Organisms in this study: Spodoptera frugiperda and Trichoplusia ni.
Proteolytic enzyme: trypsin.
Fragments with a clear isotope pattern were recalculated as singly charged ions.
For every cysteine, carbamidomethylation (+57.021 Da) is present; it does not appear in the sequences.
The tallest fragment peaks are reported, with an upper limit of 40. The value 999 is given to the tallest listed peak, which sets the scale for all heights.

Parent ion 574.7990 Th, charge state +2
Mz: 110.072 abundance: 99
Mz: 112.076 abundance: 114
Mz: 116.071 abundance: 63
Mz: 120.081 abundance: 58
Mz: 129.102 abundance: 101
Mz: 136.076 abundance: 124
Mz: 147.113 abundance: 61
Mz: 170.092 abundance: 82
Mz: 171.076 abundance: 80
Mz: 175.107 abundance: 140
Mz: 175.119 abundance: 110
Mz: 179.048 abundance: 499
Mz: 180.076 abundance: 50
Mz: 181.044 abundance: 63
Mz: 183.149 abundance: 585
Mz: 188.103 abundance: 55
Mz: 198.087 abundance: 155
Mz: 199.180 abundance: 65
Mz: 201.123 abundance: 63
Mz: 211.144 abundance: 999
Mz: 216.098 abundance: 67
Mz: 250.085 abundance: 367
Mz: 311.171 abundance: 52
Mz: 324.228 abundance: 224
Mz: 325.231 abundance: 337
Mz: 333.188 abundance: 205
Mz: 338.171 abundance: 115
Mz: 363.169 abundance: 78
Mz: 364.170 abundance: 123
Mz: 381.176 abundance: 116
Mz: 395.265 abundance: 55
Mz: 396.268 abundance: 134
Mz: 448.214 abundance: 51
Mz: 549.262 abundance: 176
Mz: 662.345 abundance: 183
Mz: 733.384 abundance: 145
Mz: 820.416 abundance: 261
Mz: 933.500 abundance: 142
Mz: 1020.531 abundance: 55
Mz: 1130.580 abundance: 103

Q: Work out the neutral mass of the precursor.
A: Using (m/z − 1.00728) × 2, the mass is 1147.583 Da.

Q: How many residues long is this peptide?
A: It contains 11 residues.

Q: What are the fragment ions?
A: {"y1": 175.119, "a2": 188.103, "b2-H2O": 198.087, "b2": 216.098, "b3-H2O": 311.171, "y3": 333.188, "y4": 448.214, "y5": 549.262, "y6": 662.345, "y7": 733.384, "y8": 820.416, "y9": 933.500, "y10": 1020.531}

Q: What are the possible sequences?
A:
1. QSLSALTDSAR 99%

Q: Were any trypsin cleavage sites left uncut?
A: Zero missed sites.

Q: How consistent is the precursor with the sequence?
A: From the calculated m/z, 574.7989, an error of +0.1 ppm follows.